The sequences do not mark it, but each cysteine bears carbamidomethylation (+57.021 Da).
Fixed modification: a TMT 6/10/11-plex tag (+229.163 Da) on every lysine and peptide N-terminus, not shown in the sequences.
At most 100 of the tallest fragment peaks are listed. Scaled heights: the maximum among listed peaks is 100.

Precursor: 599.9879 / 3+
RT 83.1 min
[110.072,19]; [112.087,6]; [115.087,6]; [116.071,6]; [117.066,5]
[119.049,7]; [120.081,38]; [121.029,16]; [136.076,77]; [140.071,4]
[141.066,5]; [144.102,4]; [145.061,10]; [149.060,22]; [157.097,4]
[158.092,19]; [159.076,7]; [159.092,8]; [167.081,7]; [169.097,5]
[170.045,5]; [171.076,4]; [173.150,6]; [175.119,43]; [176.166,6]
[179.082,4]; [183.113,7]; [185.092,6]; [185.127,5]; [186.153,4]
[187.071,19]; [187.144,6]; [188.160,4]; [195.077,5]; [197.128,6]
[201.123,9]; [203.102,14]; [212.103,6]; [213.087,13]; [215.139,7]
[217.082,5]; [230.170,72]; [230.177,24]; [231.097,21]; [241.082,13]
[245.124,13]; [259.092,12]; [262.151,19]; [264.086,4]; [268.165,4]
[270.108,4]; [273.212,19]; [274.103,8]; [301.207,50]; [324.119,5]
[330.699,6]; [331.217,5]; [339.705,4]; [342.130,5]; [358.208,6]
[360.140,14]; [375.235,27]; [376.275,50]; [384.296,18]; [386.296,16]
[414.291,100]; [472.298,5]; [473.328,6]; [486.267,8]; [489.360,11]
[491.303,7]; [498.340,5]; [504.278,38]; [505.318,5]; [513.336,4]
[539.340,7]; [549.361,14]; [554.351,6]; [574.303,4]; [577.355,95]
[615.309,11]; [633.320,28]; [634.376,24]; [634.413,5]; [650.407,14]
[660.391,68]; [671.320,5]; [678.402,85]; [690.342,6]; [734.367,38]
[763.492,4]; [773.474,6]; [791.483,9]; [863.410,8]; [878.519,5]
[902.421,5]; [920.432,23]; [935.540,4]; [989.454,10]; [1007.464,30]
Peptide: ALYTLSGETEELSR - 0.99
Formula: C75[13C]4H129N18[15N]O28; Bond coverage: 13 of 13; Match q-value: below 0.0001; Taxon: Homo sapiens
Identified fragments: 175.119 -> y1; 262.151 -> y2; 375.235 -> y3; 504.278 -> y4; 633.320 -> y5; 734.367 -> y6; 863.410 -> y7; 920.432 -> y8; 1007.464 -> y9; 301.207 -> b1; 414.291 -> b2; 577.355 -> b3; 678.402 -> b4; 791.483 -> b5; 878.519 -> b6; 935.540 -> b7; 158.092 -> y1-NH3; 245.124 -> y2-NH3; 358.208 -> y3-NH3; 486.267 -> y4-H2O; 615.309 -> y5-H2O; 902.421 -> y8-H2O; 989.454 -> y9-H2O; 660.391 -> b4-H2O; 773.474 -> b5-H2O; 273.212 -> a1; 386.296 -> a2; 549.361 -> a3; 650.407 -> a4; 763.492 -> a5; 117.066 -> internal-SG-CO; 145.061 -> internal-SG; 159.076 -> internal-GE-CO; 183.113 -> internal-LS-H2O; 187.071 -> internal-GE; 187.144 -> internal-TL-CO; 197.128 -> internal-TL-H2O; 201.123 -> internal-LS; 203.102 -> internal-ET-CO; 213.087 -> internal-ET-H2O; 215.139 -> internal-TL; 231.097 -> internal-ET; 241.082 -> internal-EE-H2O; 259.092 -> internal-EE; 274.103 -> internal-SGE; 342.130 -> internal-ETE-H2O; 360.140 -> internal-ETE; 112.087 -> Imm-R-NH3; 136.076 -> Imm-Y; 230.170 -> cleaved tag

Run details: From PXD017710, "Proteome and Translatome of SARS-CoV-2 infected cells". The biological source of the sample is Homo sapiens. Sample conditions: run type: fraction series; material: cells; fraction: 2. The sample was digested using trypsin. Spectra from Q Exactive HF, fragmentation method HCD.